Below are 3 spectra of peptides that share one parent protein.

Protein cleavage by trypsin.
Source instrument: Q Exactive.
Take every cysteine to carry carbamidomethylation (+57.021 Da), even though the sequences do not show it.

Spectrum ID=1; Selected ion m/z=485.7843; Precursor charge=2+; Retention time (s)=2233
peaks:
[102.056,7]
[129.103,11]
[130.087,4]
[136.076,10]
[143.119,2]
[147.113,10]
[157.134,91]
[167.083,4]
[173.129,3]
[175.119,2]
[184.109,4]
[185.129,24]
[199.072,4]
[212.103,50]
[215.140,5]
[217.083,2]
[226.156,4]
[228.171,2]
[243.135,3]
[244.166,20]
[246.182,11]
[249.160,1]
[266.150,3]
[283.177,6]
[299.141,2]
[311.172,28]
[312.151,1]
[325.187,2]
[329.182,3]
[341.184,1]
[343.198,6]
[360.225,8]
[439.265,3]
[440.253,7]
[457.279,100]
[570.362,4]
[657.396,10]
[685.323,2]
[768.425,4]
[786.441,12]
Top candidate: ALESIPNVK (confidence 0.99)
Fragment matches:
457.279: y4
157.134: a2
212.103: PN internal
311.172: PNV internal
185.129: b2
786.441: y7
129.103: y1-H2O
246.182: y2
657.396: y6
147.113: y1
360.225: y3
440.253: y4-NH3
102.056: imm E
343.198: y3-NH3
215.140: LE-CO internal
184.109: PN-CO internal
768.425: y7-H2O
199.072: ES-H2O internal
570.362: y5
130.087: y1-NH3
243.135: LE internal
439.265: y4-H2O
228.171: y2-H2O
325.187: IPN internal
217.083: ES internal

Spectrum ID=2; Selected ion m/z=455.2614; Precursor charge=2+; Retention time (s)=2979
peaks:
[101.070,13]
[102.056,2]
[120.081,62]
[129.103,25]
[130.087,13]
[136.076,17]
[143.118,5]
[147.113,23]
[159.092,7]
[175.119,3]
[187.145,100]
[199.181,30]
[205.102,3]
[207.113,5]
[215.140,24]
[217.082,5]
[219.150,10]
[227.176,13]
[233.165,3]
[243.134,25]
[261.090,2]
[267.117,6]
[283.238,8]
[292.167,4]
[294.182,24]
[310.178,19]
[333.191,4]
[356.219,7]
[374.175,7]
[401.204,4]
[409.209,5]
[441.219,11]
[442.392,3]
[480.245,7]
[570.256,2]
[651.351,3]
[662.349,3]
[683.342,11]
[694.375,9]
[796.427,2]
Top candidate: ILLEMYK (confidence 0.99)
Fragment matches:
199.181: a2
129.103: y1-H2O
147.113: y1
310.178: y2
136.076: imm Y
130.087: y1-NH3
227.176: b2
441.219: y3
683.342: y5
356.219: LLE internal
374.175: LEM internal
292.167: y2-H2O
570.256: y4
796.427: y6
102.056: imm E

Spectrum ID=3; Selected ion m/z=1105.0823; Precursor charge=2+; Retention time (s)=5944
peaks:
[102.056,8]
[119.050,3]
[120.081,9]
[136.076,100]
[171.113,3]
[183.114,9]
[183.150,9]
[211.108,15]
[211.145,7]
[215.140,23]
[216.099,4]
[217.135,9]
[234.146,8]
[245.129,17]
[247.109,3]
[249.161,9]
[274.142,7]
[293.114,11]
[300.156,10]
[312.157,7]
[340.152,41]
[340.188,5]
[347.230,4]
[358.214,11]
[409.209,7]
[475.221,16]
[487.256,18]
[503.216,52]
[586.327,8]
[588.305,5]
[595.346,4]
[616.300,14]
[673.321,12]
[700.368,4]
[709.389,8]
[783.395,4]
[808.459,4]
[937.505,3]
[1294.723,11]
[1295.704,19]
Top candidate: (pyro)-QVEYIGEIPFIEVNTFISK (confidence 0.99)
Fragment matches:
136.076: imm Y
503.216: b4
340.152: b3
487.256: EIPF internal
245.129: PF internal
475.221: a4
211.108: b2
616.300: b5
673.321: b6
358.214: IPF internal
293.114: EY internal
300.156: IGE internal
217.135: PF-CO internal
183.114: a2
120.081: imm F
183.150: IP-CO internal
586.327: PFIEV internal
709.389: y6
102.056: imm E
234.146: y2
211.145: IP internal
312.157: a3
340.188: EIP internal
588.305: a5
700.368: PFIEVN internal
347.230: y3
808.459: y7
595.346: y5
216.099: NT internal
937.505: y8
171.113: IG internal

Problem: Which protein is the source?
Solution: Glycosyltransferase, group 1 family protein (TPHV1_420003, A0A0B7GYK0, Treponema phagedenis).

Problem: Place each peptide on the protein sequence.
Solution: ALESIPNVK (206-214), QVEYIGEIPFIEVNTFISK (237-255), ILLEMYK (357-363).

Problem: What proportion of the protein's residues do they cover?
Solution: A total of 35 of 370 residues (9%).